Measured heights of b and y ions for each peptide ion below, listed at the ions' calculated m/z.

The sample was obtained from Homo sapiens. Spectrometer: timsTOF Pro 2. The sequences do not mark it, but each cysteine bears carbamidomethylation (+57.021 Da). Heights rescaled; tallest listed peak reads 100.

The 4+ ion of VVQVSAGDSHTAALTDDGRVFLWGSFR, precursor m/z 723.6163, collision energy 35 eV
322.187: 25 = y2, 327.203: 64 = b3, 426.271: 54 = b4, 466.241: 13 = y4, 612.835: 100 = y10^2,
652.320: 16 = y5, 670.349: 27 = y11^2, 727.862: 19 = y12^2, 765.404: 13 = y6, 778.386: 22 = y13^2,
834.928: 6 = y14^2, 843.421: 8 = b9, 870.447: 34 = y15^2, 905.965: 38 = y16^2, 912.473: 14 = y7,
956.489: 51 = y17^2, 1025.019: 31 = y18^2, 1068.535: 24 = y19^2, 1152.564: 7 = b12, 1154.559: 32 = y21^2,
1233.594: 29 = y23^2, 1339.691: 8 = y11

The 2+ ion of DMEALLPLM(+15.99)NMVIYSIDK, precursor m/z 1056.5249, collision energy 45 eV
247.075: 96 = b2, 375.224: 19 = y3, 447.154: 100 = b4, 462.256: 46 = y4, 560.238: 61 = b5,
625.319: 61 = y5, 673.323: 83 = b6, 837.472: 44 = y7, 1439.727: 83 = y12, 1487.731: 50 = b13,
1552.811: 19 = y13

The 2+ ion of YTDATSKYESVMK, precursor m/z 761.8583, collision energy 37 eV
265.118: 55 = b2, 278.153: 38 = y2, 377.222: 34 = y3, 380.145: 44 = b3, 451.182: 75 = b4,
464.254: 100 = y4, 552.230: 62 = b5, 593.296: 48 = y5, 756.360: 17 = y6, 767.357: 52 = b7,
884.455: 31 = y7, 971.487: 69 = y8, 1059.463: 58 = b9, 1072.534: 36 = y9, 1143.571: 38 = y10,
1146.495: 34 = b10, 1245.563: 62 = b11, 1258.598: 55 = y11, 1376.604: 17 = b12

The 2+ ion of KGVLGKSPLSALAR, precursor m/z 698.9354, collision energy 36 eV
285.192: 46 = b3, 398.276: 85 = b4, 455.298: 79 = b5, 583.393: 69 = b6, 630.393: 36 = y6,
727.446: 84 = y7, 814.478: 57 = y8, 942.573: 34 = y9, 999.595: 100 = y10, 1112.679: 59 = y11,
1151.715: 16 = b12, 1268.769: 43 = y13

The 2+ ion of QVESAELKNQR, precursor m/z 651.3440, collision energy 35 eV
417.220: 67 = y3, 545.315: 48 = y4, 658.399: 100 = y5, 787.442: 19 = y6, 858.479: 40 = y7,
945.511: 69 = y8, 1074.554: 54 = y9

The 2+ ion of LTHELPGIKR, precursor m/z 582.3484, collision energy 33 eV
352.198: 20 = b3, 473.319: 95 = y4, 481.241: 38 = b4, 570.372: 95 = y5, 683.456: 45 = y6,
812.499: 100 = y7, 1050.605: 20 = y9

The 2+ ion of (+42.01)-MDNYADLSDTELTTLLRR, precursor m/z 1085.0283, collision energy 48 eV
403.128: 55 = b3, 444.304: 20 = y3, 566.192: 41 = b4, 637.229: 100 = b5, 752.256: 23 = b6,
1304.717: 66 = y11

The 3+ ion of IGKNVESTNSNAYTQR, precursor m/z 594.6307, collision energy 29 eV
299.208: 13 = b3, 303.178: 35 = y2, 404.225: 26 = y3, 413.251: 15 = b4, 477.225: 15 = y8^2,
512.319: 18 = b5, 515.762: 41 = b10^2, 527.749: 45 = y9^2, 567.289: 100 = y4, 571.265: 26 = y10^2,
608.302: 23 = b12^2, 638.326: 83 = y5, 641.362: 35 = b6, 728.394: 6 = b7, 752.369: 31 = y6,
804.387: 6 = b15^2, 829.441: 15 = b8, 839.401: 36 = y7, 953.444: 45 = y8, 1054.491: 6 = y9,
1141.523: 20 = y10, 1144.559: 7 = b11